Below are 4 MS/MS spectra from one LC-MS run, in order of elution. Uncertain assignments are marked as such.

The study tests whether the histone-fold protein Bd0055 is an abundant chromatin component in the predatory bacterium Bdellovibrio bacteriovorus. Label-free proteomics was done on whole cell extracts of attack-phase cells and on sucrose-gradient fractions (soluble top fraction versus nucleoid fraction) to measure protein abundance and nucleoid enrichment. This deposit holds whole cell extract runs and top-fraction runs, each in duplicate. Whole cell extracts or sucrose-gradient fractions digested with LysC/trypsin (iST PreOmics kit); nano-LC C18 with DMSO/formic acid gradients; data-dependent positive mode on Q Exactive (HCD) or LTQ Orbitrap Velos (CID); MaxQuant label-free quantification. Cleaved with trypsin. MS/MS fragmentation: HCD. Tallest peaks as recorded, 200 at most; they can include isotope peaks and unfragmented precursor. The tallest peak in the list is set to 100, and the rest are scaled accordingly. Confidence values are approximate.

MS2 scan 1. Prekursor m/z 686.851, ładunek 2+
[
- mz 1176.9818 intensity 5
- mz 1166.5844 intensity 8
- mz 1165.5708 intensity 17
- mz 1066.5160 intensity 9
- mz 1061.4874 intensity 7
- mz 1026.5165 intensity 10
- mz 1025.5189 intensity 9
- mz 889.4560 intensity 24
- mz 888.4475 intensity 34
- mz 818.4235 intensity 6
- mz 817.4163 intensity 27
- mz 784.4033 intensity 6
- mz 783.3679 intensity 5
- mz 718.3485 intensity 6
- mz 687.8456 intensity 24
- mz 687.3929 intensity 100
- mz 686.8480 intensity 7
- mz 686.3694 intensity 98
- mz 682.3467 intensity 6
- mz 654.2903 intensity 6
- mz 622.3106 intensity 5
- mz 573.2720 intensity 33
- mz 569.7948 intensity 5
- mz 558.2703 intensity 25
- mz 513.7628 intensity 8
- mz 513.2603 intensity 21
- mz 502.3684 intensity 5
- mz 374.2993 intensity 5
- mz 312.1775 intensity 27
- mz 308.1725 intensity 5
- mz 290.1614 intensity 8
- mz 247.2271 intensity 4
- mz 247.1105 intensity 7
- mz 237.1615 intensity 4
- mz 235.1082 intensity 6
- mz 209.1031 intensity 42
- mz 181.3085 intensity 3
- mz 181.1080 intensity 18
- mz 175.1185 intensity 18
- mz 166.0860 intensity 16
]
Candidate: AYIHAVEK[Carbamidomethyl]NDR
Confidence: favoured, 75%
Runners-up: anything else - outside chance, 25%
Peak assignments: 175.12 y1 | 235.11 b2 | 308.17 internal HAV | 513.26 y8++ | 513.76 y8++ M+1 | 569.79 y9++ | 686.85 p++ | 718.35 y5 | 784.40 b7 | 817.42 y6 | 818.42 y6 M+1 | 888.45 y7 | 889.46 y7 M+1 | 1025.52 y8 | 1026.52 y8 M+1 | 1066.52 b9-NH3

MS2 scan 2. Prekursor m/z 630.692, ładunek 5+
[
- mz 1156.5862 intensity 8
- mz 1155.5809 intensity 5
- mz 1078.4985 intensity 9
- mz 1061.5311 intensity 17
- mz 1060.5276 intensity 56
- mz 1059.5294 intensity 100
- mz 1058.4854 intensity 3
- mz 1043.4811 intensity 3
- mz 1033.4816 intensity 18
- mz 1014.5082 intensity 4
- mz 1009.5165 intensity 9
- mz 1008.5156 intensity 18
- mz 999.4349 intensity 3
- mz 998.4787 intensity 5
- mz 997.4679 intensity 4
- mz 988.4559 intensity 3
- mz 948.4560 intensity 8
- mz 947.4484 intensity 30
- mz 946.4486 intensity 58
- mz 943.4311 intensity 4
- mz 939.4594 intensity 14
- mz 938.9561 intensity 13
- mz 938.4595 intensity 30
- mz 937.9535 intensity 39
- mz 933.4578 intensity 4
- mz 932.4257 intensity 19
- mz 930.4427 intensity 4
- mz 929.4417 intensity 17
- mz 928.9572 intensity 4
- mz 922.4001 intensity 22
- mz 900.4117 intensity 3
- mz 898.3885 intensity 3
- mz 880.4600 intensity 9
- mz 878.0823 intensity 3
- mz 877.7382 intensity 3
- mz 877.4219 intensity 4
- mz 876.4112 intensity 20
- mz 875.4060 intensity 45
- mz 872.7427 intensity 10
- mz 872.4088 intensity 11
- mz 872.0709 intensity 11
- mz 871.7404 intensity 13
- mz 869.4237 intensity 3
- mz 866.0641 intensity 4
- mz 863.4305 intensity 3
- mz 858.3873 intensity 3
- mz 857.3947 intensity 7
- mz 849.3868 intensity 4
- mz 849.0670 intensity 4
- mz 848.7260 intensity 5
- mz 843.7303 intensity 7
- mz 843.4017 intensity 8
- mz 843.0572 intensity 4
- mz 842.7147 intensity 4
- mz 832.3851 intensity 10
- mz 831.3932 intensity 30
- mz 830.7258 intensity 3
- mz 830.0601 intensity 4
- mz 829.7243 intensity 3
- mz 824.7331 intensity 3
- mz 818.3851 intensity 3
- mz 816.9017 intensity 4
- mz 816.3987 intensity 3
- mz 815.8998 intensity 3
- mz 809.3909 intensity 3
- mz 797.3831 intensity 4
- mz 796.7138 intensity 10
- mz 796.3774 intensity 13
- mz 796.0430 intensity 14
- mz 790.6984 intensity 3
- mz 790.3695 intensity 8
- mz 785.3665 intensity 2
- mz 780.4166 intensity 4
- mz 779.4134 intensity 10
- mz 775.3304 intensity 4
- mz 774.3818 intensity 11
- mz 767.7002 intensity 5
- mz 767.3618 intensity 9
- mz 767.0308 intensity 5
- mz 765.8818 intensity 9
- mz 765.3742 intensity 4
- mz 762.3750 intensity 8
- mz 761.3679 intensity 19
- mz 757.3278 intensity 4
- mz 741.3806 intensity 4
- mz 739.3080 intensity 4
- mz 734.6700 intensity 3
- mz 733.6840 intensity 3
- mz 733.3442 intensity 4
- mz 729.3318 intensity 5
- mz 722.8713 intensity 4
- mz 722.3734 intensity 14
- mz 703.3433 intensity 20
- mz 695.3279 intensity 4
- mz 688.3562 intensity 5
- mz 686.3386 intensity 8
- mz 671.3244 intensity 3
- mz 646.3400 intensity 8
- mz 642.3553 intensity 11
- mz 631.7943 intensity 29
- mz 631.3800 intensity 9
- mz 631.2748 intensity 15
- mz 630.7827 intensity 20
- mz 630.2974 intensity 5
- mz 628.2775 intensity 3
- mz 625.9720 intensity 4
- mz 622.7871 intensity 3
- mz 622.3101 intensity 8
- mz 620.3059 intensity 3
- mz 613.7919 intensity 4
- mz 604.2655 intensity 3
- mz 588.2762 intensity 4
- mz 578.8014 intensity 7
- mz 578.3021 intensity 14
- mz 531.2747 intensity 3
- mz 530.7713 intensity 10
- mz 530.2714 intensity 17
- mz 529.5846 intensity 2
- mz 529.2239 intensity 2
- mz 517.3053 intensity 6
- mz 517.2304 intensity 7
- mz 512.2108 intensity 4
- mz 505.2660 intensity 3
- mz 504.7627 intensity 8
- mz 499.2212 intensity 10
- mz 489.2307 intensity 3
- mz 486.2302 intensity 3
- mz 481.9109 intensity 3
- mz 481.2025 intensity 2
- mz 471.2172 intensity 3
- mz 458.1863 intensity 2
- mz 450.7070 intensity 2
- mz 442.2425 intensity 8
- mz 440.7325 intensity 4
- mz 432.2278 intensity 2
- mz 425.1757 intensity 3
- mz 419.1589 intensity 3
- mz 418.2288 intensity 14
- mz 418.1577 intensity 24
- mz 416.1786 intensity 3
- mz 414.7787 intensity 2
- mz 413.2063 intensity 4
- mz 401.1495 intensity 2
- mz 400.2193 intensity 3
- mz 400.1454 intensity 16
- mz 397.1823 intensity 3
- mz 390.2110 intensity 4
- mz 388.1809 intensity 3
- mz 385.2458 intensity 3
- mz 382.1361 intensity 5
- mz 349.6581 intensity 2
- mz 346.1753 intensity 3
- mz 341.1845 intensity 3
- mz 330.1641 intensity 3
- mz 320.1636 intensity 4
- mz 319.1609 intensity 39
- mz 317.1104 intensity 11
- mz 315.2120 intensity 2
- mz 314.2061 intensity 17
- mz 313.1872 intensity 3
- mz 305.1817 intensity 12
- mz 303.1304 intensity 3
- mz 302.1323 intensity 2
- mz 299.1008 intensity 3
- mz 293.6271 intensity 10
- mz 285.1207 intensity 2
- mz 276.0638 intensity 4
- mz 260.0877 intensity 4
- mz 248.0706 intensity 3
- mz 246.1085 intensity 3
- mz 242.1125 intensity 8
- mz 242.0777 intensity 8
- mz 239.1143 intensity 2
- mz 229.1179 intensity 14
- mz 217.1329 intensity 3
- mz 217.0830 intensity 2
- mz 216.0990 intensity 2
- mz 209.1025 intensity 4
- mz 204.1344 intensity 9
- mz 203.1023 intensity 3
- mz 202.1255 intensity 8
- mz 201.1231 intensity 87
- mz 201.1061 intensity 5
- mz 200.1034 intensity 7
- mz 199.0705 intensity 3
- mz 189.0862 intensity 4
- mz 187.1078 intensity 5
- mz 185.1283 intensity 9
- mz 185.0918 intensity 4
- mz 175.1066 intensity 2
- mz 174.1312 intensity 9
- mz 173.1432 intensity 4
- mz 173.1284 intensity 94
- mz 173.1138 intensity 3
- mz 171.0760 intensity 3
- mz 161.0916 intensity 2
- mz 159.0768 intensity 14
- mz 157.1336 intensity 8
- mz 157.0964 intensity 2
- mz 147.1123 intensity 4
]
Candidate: TGGSDVSGTSTDAHPFTGTSEFGATHSLHGTK isolated at M+2
Confidence: secure, 99%
PTMs: none
Cleavages seen: 23 of 31
From protein: Acyl-CoA dehydrogenase (B9G79_04635, A0A1Z3N603)
Residues: 177-208
Order taken from the database: T1-G2, D12-A13, P15-F16, G18-T19, S20-E21, G23-A24, S27-L28, G30-T31
Peak assignments: 147.11 y1 | 159.08 b2 | 216.10 b3 | 242.08 internal GSD-H2O | 246.11 internal SGT | 260.09 internal GSD | 285.12 b4-H2O | 302.13 internal SDV | 303.13 b4 | 305.18 y3 | 317.11 internal GGSD | 346.18 internal PFT | 390.21 y7++ | 397.18 internal ATHS | 400.15 b5-H2O | 401.15 b5-H2O M+1 | 418.16 b5 | 419.16 b5 M+1 | 425.18 internal TDAH | 432.23 y8-NH3++ | 440.73 y8++ | 442.24 y4 | 489.23 a6 | 499.22 b6-H2O | 504.76 y10++ | 505.27 y10++ M+1 | 517.23 b6 | 578.30 y11++ | 578.80 y11++ M+1 | 604.27 b7 | 642.36 y6 | 671.32 y19+++ | 686.34 y13++ | 733.34 y21+++ | 733.68 y21+++ M+1 | 765.37 y15++ | 765.88 y15++ M+1 | 767.03 y22+++ | 767.36 y22+++ M+1 | 767.70 y22+++ M+2 | 779.41 y7 | 780.42 y7 M+1 | 796.04 y23+++ | 796.38 y23+++ M+1 | 796.71 y23+++ M+2 | 815.90 y16++ | 816.40 y16++ M+1 | 816.90 y16++ M+2 | 829.72 y24+++ | 830.06 y24+++ M+1 | 848.73 y25+++ | 849.07 y25+++ M+1 | 863.43 y8-NH3 | 877.74 y26+++ | 880.46 y8 | 928.96 y18-H2O++ | 929.44 y18-NH3++ | 937.95 y18++ | 938.46 y18++ M+1 | 938.96 y18++ M+2 | 939.46 y18++ M+3 | 997.47 y19-H2O++ | 1008.52 y10 | 1009.52 y10 M+1 | 1033.48 y20-NH3++ | 1155.58 y11 | 1156.59 y11 M+1

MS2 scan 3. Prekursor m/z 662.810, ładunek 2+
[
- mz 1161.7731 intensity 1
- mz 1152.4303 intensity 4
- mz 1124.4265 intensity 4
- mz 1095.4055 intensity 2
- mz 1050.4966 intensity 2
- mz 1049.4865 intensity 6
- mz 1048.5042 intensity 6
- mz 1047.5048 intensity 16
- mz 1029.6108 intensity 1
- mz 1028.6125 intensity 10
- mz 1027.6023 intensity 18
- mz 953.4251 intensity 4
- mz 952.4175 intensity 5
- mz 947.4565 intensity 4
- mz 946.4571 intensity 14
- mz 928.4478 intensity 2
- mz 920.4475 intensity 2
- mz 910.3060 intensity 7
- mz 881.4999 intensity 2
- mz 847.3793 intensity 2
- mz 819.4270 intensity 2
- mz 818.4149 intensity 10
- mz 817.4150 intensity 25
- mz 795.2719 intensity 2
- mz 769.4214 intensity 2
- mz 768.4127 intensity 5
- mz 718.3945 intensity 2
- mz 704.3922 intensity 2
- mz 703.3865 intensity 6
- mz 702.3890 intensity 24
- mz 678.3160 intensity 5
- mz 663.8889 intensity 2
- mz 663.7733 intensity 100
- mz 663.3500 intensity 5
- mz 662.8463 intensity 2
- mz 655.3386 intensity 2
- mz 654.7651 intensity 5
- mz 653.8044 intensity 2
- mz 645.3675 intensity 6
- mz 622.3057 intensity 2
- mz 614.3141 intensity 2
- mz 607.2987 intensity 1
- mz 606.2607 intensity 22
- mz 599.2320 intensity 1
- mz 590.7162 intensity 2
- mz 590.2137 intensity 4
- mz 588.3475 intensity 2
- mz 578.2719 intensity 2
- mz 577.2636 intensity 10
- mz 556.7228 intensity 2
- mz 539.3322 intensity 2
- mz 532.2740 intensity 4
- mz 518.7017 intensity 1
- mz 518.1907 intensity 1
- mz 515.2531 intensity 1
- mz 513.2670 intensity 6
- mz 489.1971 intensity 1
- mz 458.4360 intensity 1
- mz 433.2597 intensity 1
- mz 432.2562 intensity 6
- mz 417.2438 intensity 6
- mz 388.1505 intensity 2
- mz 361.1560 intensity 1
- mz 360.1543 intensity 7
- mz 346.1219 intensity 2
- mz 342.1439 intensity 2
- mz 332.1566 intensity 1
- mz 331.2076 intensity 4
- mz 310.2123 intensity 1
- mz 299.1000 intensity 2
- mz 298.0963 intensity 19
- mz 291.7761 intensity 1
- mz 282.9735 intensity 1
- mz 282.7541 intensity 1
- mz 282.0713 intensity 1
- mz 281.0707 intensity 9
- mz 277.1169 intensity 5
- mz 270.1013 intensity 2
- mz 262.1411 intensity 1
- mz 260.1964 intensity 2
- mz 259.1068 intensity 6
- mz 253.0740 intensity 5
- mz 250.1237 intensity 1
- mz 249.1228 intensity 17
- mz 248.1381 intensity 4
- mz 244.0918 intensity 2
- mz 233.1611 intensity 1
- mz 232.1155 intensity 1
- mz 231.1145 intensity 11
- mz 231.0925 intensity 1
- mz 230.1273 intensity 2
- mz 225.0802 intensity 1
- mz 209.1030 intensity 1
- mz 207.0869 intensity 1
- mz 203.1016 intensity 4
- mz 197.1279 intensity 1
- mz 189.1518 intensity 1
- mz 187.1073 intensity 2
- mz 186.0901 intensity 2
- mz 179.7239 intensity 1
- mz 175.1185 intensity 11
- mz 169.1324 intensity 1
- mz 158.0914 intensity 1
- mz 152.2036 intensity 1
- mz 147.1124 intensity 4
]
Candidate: EFTEDGGGVTGVR isolated at M+1
Confidence: probable, 90%
PTMs: none
Cleavages seen: 9 of 12
From protein: Translocation and assembly module TamB C-terminal domain-containing protein (Bd2494, Q6MKB2)
Residues: 1035-1047
Order taken from the database: E1-F2, G8-V9, G11-V12
Peak assignments: 158.09 y1-NH3 | 175.12 y1 | 249.12 a2 | 250.12 a2 M+1 | 259.11 b2-H2O | 277.12 b2 | 331.21 y3 | 346.12 internal TED | 360.15 b3-H2O | 361.16 b3-H2O M+1 | 432.26 y4 | 433.26 y4 M+1 | 489.20 b4-H2O | 515.25 y11-H2O++ | 588.35 y6 | 645.37 y7 | 653.80 p-NH3++ | 702.39 y8 | 703.39 y8 M+1 | 704.39 y8 M+2 | 817.42 y9 | 818.41 y9 M+1 | 928.45 y10-H2O | 946.46 y10 | 947.46 y10 M+1 | 1047.50 y11 | 1048.50 y11 M+1

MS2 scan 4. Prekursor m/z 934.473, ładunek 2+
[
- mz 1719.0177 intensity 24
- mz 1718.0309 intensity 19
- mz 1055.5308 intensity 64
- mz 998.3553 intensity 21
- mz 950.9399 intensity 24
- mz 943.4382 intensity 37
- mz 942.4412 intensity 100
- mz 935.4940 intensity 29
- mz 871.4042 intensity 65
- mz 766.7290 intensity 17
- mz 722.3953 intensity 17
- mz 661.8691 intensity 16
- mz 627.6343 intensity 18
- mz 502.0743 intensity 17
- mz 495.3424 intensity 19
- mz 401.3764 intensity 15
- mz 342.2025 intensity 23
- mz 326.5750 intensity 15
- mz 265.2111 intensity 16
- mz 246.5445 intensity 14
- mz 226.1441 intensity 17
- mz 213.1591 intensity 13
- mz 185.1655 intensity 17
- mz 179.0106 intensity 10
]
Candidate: VLEINNEIAGASHEQSR isolated at M+1
Confidence: probable, 90%
PTMs: none
Cleavages seen: 5 of 16
From protein: Methyl-accepting transducer domain-containing protein (B9G79_17005, A0A1Z3NCH8)
Residues: 402-418
Order taken from the database: V1-L2, I4-E7, G10-R17
Peak assignments: 185.17 a2 | 213.16 b2 | 342.20 b3 | 871.40 y8 | 942.44 y9 | 943.44 y9 M+1 | 1055.53 y10